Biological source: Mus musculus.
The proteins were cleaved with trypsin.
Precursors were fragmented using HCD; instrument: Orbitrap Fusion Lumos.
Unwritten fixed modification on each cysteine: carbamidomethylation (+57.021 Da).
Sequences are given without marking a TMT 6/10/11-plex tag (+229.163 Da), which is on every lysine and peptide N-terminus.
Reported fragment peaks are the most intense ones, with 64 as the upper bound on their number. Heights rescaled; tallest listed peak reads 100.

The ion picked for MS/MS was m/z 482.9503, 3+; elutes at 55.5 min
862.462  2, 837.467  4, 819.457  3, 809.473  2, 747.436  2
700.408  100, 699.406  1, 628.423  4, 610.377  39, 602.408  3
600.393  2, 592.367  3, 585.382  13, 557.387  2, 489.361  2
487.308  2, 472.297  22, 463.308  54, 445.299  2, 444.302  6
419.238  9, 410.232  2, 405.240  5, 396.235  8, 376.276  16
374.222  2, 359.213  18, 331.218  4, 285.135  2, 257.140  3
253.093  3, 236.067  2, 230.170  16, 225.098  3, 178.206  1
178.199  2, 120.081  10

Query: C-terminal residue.
Lysine, K.

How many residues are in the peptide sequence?
Its length is 8 residues.

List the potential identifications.
EILDHFSK, 0.99

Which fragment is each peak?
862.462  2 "y5", 837.467  4 "b5", 819.457  3 "b5-H2O", 809.473  2 "a5", 747.436  2 "y4"
700.408  100 "b4", 699.406  1 "n/a", 628.423  4 "n/a", 610.377  39 "y3", 602.408  3 "n/a"
600.393  2 "n/a", 592.367  3 "y3-H2O", 585.382  13 "b3", 557.387  2 "a3", 489.361  2 "n/a"
487.308  2 "n/a", 472.297  22 "b2", 463.308  54 "y2", 445.299  2 "y2-H2O", 444.302  6 "a2"
419.238  9 "b5 2+", 410.232  2 "b5-H2O 2+", 405.240  5 "n/a", 396.235  8 "n/a", 376.276  16 "y1"
374.222  2 "y4 2+", 359.213  18 "b1", 331.218  4 "a1", 285.135  2 "int HF", 257.140  3 "int HF-CO"
253.093  3 "int DH", 236.067  2 "n/a", 230.170  16 "cleaved tag", 225.098  3 "int DH-CO", 178.206  1 "n/a"
178.199  2 "n/a", 120.081  10 "imm(F)"

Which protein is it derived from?
Estradiol 17-beta-dehydrogenase 2 (Hsd17b2, P51658), residues 283 to 290.